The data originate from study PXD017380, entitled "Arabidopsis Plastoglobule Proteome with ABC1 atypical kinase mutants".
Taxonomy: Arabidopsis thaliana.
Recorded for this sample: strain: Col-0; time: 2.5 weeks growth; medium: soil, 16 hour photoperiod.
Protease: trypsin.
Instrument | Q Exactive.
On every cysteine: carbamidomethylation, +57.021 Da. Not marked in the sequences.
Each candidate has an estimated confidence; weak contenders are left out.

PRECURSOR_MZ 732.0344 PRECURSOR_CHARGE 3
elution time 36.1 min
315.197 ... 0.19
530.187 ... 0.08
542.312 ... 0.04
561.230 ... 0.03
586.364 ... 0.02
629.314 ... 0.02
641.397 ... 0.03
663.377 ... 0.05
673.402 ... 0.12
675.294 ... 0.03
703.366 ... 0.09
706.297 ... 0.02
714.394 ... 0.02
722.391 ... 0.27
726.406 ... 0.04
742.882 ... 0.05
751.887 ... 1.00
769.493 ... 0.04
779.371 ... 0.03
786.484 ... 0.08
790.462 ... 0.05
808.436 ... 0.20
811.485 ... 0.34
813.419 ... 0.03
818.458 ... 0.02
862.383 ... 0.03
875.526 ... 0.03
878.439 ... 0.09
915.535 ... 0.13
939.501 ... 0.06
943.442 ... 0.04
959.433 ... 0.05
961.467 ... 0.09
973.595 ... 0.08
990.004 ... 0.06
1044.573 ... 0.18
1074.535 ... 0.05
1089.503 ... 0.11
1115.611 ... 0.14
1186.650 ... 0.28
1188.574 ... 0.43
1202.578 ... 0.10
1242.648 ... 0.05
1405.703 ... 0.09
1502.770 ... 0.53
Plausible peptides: {"TNTDFLPYN[Ammonia-loss]GDGFKVQVPAK": "low"}
Measured neutral mass: 2193.081 Da
Identified fragments: 315.20 is y3; 530.19 is PYN[Ammonia-loss]GD internal; 561.23 is b5-H2O; 641.40 is y6; 675.29 is b6-NH3; 703.37 is y13++; 742.88 is y14-H2O++; 751.89 is y14++; 769.49 is y7; 808.44 is y15++; 973.60 is y9; 990.00 is y18++; 1242.65 is y12; 1405.70 is y13; 1502.77 is y14